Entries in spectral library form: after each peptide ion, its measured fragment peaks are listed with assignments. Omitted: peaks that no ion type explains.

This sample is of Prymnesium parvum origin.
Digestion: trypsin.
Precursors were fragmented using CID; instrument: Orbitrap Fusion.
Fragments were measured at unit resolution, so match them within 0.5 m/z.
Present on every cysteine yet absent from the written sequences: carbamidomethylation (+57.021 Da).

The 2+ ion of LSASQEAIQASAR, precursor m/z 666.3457
<peaks>
246.2 15 y2;
254.2 7 b3-H2O;
333.3 50 y3;
341.1 6 b4-H2O;
359.2 6 b4;
404.3 57 y4;
469.3 8 b5-H2O;
487.3 15 b5;
530.8 7 y10++;
532.3 100 y5;
533.3 20 y5 iso1;
566.3 12 y11++;
598.3 10 b6-H2O;
609.8 5 y12++;
616.3 13 b6;
645.4 49 y6;
646.4 13 y6 iso1;
657.3 46 p-H2O++;
687.4 15 b7;
716.4 54 y7;
717.4 17 y7 iso1;
800.4 27 b8;
801.5 9 b8 iso1;
845.6 46 y8;
846.5 28 y8 iso1;
910.5 8 b9-H2O;
928.5 21 b9;
929.6 6 b9 iso1;
973.6 24 y9;
974.5 7 y9 iso1;
981.5 5 b10-H2O;
999.6 24 b10;
1000.5 7 b10 iso1;
1060.6 19 y10;
1061.6 7 y10 iso1;
1068.6 7 b11-H2O;
1086.5 13 b11;
1087.6 7 b11 iso1;
1131.7 6 y11;
1157.5 4 b12
</peaks>
Est. probability: 0.99

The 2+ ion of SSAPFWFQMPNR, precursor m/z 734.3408
<peaks>
386.2 47 y3;
387.2 7 y3 iso1;
490.2 4 b5;
517.3 39 y4;
518.2 6 y4 iso1;
611.9 100 y9++;
645.3 24 y5;
646.3 4 y5 iso1;
647.3 39 y10++;
658.3 21 b6-H2O;
676.2 6 b6;
691.3 11 y11++;
725.3 19 p-H2O++;
792.4 37 y6;
793.4 13 y6 iso1;
805.4 9 b7-H2O;
823.4 7 b7;
933.4 8 b8-H2O;
951.4 14 b8;
952.4 5 b8 iso1;
978.4 16 y7;
1064.5 8 b9-H2O;
1065.3 4 b9-H2O iso1;
1082.5 23 b9;
1083.5 9 b9 iso1;
1125.6 5 y8;
1222.5 13 y9;
1223.6 9 y9 iso1
</peaks>
Est. probability: 0.99

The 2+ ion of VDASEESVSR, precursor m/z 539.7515
<peaks>
175.1 9 y1;
187.1 12 a2;
215.1 43 b2;
262.1 29 y2;
286.1 18 b3;
355.2 12 b4-H2O;
361.2 14 y3;
373.2 14 b4;
432.7 15 y8++;
448.3 35 y4;
484.2 13 b5-H2O;
490.2 3 y9++;
502.2 20 b5;
530.8 100 p-H2O++;
577.3 59 y5;
613.3 10 b6-H2O;
631.2 13 b6;
700.3 5 b7-H2O;
706.3 49 y6;
718.4 6 b7;
775.3 3 y7-H2O;
793.4 49 y7;
799.3 9 b8-H2O;
817.4 9 b8;
846.4 3 y8-H2O;
864.5 82 y8;
886.4 3 b9-H2O;
904.4 6 b9;
979.5 13 y9
</peaks>
Est. probability: 0.99

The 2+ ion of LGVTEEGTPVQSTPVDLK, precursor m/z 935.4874
<peaks>
375.2 6 y3;
571.4 45 y5;
611.4 5 b6-H2O;
629.4 7 b6;
672.3 11 y6;
759.3 10 y7;
769.5 25 b8-H2O;
787.4 14 b8;
800.9 6 y15++;
870.5 5 y8-NH3;
926.4 31 p-H2O++;
983.5 6 b10;
1083.6 100 y10;
1084.6 5 y10 iso1;
1111.5 5 b11;
1184.6 10 y11;
1198.6 5 b12;
1241.7 30 y12;
1281.6 10 b13-H2O;
1299.6 9 b13;
1370.7 14 y13;
1495.7 8 b15;
1499.8 4 y14;
1592.8 4 b16-H2O;
1610.7 5 b16;
1723.9 4 b17
</peaks>
Est. probability: 0.99